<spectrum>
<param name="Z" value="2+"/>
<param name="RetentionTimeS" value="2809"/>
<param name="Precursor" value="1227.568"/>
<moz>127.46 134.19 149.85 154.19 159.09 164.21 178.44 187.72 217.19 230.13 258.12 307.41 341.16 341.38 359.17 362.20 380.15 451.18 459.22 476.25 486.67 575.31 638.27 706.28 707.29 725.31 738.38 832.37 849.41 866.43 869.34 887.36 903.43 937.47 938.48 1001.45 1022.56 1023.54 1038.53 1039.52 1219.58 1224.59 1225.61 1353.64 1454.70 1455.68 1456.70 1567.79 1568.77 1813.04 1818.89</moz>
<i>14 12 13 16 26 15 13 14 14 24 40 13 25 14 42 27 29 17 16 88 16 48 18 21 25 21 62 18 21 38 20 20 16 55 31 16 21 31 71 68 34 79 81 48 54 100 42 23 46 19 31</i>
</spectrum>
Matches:
1) WATYDSYLTEWTAQYVNNTK (very strong)
PTMs: none
Theoretical neutral mass: 2453.1176 Da
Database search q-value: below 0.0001
Protein match: Vacuolar membrane protease (Celly_1523, F0R9L5)
Species: Cellulophaga lytica
Measured neutral mass: 2453.121 Da
Assignments: 159.09 is imm(W), 230.13 is a2+, 258.12 is b2+, 341.16 is b3-H2O+, 359.17 is b3+, 362.20 is y3+, 380.15 is int(TYD), 459.22 is y4-NH3+, 476.25 is y4+, 575.31 is y5+, 706.28 is b6-H2O+, 738.38 is y6+, 849.41 is y7-NH3+, 866.43 is y7+, 869.34 is b7-H2O+, 887.36 is b7+, 937.47 is y8+, 1038.53 is y9+, 1224.59 is y10+, 1225.61 is y10+ isotope, 1353.64 is y11+, 1454.70 is y12+, 1567.79 is y13+

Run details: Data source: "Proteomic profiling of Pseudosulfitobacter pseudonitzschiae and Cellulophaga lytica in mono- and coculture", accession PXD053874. The study covers Cellulophaga lytica and Pseudosulfitobacter pseudonitzschiae. Conditions of this sample: material: cells from agar colonies; medium: RMAR agar (1.2% agar). Proteins were subjected to digestion with trypsin. The spectra come from Orbitrap Exploris 480, and fragmentation was by HCD.